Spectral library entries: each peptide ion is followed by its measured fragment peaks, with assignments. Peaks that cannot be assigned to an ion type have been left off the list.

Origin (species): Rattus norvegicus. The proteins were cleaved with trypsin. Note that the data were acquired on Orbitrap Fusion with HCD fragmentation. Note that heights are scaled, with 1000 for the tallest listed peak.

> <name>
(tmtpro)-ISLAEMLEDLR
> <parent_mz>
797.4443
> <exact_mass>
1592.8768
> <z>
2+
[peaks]
[157.108,14] "y1-18"|[158.092,53] "y1-17"|[173.092,14] "int(AE-28)"|[175.119,205] "y1"|[201.087,21] "int(AE)"|[201.123,34] "int(SL)"|
[215.139,20] "int(LE-28)"|[243.134,31] "int(LE)"|[245.076,14] "int(ED)"|[271.176,71] "y2-17"|[288.203,1000] "y2"|[305.214,126] "tag ion"|
[358.161,24] "int(LED)"|[386.204,27] "y3-17"|[390.303,146] "a1"|[401.202,27] "int(SLAE)"|[403.230,111] "y3"|[418.298,235] "b1"|
[505.330,74] "b2"|[590.418,22] "a3"|[618.413,74] "b3"|[645.358,17] "y5"|[661.457,24] "a4"|[689.451,65] "b4"|
[776.396,86] "y6"|[818.493,136] "b5"|[949.532,57] "b6"|[976.474,21] "y8"|[1062.617,15] "b7"|[1089.558,17] "y9"|
[1176.589,95] "y10"|[1306.689,40] "b9"
Match probability: 99%

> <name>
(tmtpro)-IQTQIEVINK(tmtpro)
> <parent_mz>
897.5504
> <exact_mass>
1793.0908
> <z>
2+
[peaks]
[212.103,46] "int(QT-18)"|[230.113,101] "int(QT)"|[243.134,69] "int(IE)"|[305.214,633] "tag ion"|[342.200,29] "int(IEV)"|[343.197,33] "int(TQI)"|
[358.171,80] "int(QTQ)"|[390.303,475] "a1"|[418.298,1000] "b1"|[451.319,427] "y1"|[471.255,32] "int(QTQI)"|[518.362,43] "a2"|
[546.356,401] "b2"|[548.335,54] "y2-17"|[565.362,560] "y2"|[619.408,84] "a3"|[629.394,67] "b3-18"|[647.404,177] "b3"|
[678.446,331] "y3"|[747.468,88] "a4"|[757.451,76] "b4-18"|[775.462,513] "b4"|[777.513,146] "y4"|[860.553,34] "a5"|
[888.545,266] "b5"|[906.555,181] "y5"|[907.559,186] "y5 13C"|[1017.587,363] "b6"|[1018.591,443] "b6 13C"|[1019.644,57] "y6"|
[1099.638,28] "b7-17"|[1116.656,219] "b7"|[1129.691,39] "y7-18"|[1147.703,42] "y7"|[1229.741,69] "b8"|[1230.742,190] "y8-18"
Match probability: 99%